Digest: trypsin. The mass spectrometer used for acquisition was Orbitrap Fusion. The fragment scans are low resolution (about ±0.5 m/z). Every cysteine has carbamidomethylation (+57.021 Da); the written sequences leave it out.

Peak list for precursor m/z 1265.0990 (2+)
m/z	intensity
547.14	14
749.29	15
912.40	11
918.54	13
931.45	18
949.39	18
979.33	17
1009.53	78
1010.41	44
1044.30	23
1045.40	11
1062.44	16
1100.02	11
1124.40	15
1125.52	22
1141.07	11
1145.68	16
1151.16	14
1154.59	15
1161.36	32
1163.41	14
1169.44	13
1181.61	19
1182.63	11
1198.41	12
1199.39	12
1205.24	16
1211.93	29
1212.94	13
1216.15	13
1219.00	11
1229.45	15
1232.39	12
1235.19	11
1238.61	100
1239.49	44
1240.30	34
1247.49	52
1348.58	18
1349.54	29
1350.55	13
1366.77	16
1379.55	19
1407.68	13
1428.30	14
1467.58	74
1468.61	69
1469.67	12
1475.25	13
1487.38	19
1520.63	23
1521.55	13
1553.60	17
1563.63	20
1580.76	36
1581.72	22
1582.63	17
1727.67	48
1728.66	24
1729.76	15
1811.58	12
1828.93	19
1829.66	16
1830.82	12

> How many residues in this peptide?
The peptide is 23 residues long.

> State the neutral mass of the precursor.
2528.183 Da [(m/z − 1.00728) × 2].

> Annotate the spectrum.
y5 547.14
y7 749.29
y8 912.40
y9 1009.53
y10 1124.40
y11 1181.61
y12 1238.61
y13 1366.77
y14 1467.58
y15 1580.76
y16 1727.67
y17 1828.93
b8 949.39
b9 1062.44
b12 1348.58
b14 1520.63
y13-NH3 1349.54
b8-H2O 931.45
b10-H2O 1145.68
b10 or y11-H2O 1163.41
y9 13C 1010.41
y11 13C 1182.63
y12 13C 1239.49
y13-NH3 13C 1350.55
y14 13C 1468.61
b14 13C 1521.55
y15 13C 1581.72
y16 13C 1728.66

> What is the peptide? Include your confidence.
ISEEEITFLTQGGDPYSDESALK
Match confidence: 0.99

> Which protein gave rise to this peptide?
fructokinase (KP509_12G042500, A0A8T2TL62), residues 287 to 309.

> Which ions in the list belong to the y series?
y5, y7, y8, y9, y10, y11, y12, y13, y14, y15, y16 and y17.

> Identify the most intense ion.
What appears at m/z 1238.61 is y12, namely the last 12 residues (GGDPYSDESALK), charge 1+.

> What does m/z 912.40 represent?
The annotation at m/z 912.40 is y8, which stands for the last 8 residues (YSDESALK), charge 1+.